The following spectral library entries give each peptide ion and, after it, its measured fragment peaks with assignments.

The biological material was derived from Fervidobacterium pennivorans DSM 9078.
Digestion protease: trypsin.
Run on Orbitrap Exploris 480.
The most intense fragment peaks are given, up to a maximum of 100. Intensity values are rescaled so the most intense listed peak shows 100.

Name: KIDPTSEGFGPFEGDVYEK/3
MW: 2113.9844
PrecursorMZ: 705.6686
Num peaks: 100
120.081 100 immonium F
127.086 17
129.102 42 y1-18
130.086 10 y1-17
136.075 35 immonium Y
147.076 9
147.113 24 y1
155.081 21
169.133 20
171.113 4
173.129 5
175.119 11
177.102 5
183.113 4
183.149 4
187.071 5
197.128 23
199.108 8
199.180 6
201.123 8
215.139 37
217.134 21
225.123 17
226.552 18
227.176 4
233.166 5
242.151 5
243.133 9
244.167 4
245.129 10
249.159 26
254.149 8
258.145 8 y2-18
261.160 5
272.172 8
276.156 9 y2
277.153 21
282.145 22
285.132 5
300.155 18
302.151 5 FGP internal
325.187 9
326.170 11 IDP internal
339.166 4
342.129 5
343.199 5
353.181 6
356.194 4
357.213 13 b3
371.193 5
374.173 6 PFE internal
403.211 6
431.193 4 GPFE internal
439.223 12
465.248 5
481.275 6
485.270 4
502.296 7
520.312 21
538.285 14 y4
542.252 23 y9^2
546.213 6
549.213 5
570.768 4 y10^2
593.283 4
601.365 8
642.345 5 b6
666.382 5
688.375 13
689.361 23
710.334 39 y6
714.460 8
771.383 6 b7
794.446 6
810.392 5 b8-18
821.359 9 y7-18
828.408 34 b8
830.386 6 b16-17^2
837.445 11
839.377 37 y7
843.494 24
893.515 6
910.389 5
936.517 9
942.569 7
947.469 9
957.479 5
961.548 12
975.478 14 b9
986.445 36 y8
1004.510 4 a10
1014.489 5 b10-18
1032.499 25 b10
1037.560 23
1039.613 73
1057.463 6
1083.499 22 y9
1136.633 18
1140.520 16 y10
1167.672 19
Estimated probability: 0.99

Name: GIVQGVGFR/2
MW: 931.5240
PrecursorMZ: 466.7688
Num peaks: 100
120.081 100 immonium F
129.102 79
130.065 9
130.086 14
136.076 60
141.066 5
143.118 77 a2
147.113 30
157.133 12
158.092 8 y1-17
159.091 22
171.113 34 b2
173.129 6
175.087 5
175.119 35 y1
185.164 19
186.089 5
187.145 5
188.070 61
197.129 4
198.086 4
199.181 17
200.140 5
201.123 8
204.134 5
205.097 21
207.114 5
213.068 5
213.159 15
215.139 5
216.135 5
219.150 12
226.553 28
228.135 8
229.116 8
231.113 38
233.165 5
234.145 33
235.107 6
247.144 5
249.123 6
249.160 14
259.107 7
270.181 4 b3
275.208 6
277.118 5
277.155 4
278.156 4
290.146 6
311.173 4
323.178 7
342.189 10
347.229 21
373.148 8
379.210 12 y3
387.721 5
401.721 11
402.219 19
410.233 19
410.735 29
418.238 6
443.240 5
443.740 7
451.751 22
452.252 61
456.183 13
457.734 5
460.313 7
473.229 4
474.201 5
524.294 5
525.293 6
535.297 37 y5
537.281 4
542.264 7
543.267 8
555.296 6
561.361 6
590.302 13
608.340 4
626.348 8
635.280 5
646.328 16 y6-17
656.361 4
658.379 7
663.357 30 y6
671.366 6
672.390 4
675.387 5
683.359 12
705.364 12
709.386 7
713.379 10
727.391 8
758.324 9
762.423 20 y7
776.335 4
798.382 7
803.434 5
821.361 5
Estimated probability: 0.95

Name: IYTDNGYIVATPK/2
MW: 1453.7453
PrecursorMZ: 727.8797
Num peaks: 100
120.081 3
129.102 15 y1-18
130.086 4 y1-17
136.075 100 immonium Y
147.113 10 y1
155.082 2 AT-18 internal
166.050 2
171.076 2
173.092 2 AT internal
183.076 8
185.165 2
189.087 3 TD-28 internal
192.102 4
200.103 14
217.082 6 TD internal
226.155 6 y2-18
226.561 8
237.123 7 YT-28 internal
244.165 39 y2
249.159 92 a2
265.118 8 YT internal
277.154 28 b2
283.140 5
301.151 4
301.188 3
331.129 3
334.178 2 GYI internal
335.134 5 NGY internal
345.213 17 y3
354.175 4
356.219 2
362.135 3 YTD-18 internal
378.202 3 b3
380.147 3 YTD internal
388.147 3 TDNG internal
398.239 10 y4-18
402.215 8
416.251 11 y4
420.227 2
448.218 4 NGYI internal
450.160 4 DNGY internal
497.311 3 y5-18
506.190 3
515.318 14 y5
516.175 3
523.218 3
530.272 3 y10-18^2
531.262 2
533.206 3
534.179 6
548.289 3
551.207 5
563.253 3
619.282 2
628.404 15 y6
629.261 2
646.282 3 b6-18
647.267 7 b6-17
648.279 3
662.329 5 y12-18^2
663.342 3
664.284 4
677.324 5
699.422 3
718.883 2
719.386 3
746.342 3
763.370 3
790.407 6
791.472 6 y7
799.356 3
809.347 3 b7-18
810.328 3 b7-17
816.399 2
817.371 3
834.400 4
848.490 14 y8
917.443 2
918.445 3
922.446 2
935.448 4
945.502 3 y9-17
953.473 9
962.531 15 y9
1059.572 2
1060.525 4 y10-17
1061.542 2
1077.554 20 y10
1084.515 6
1134.577 2
1155.554 4
1160.590 6 y11-18
1161.581 8 y11-17
1178.603 48 y11
1188.593 3
1189.593 3
1256.593 7
1323.678 2
1324.670 3
1341.666 7 y12
Estimated probability: 0.99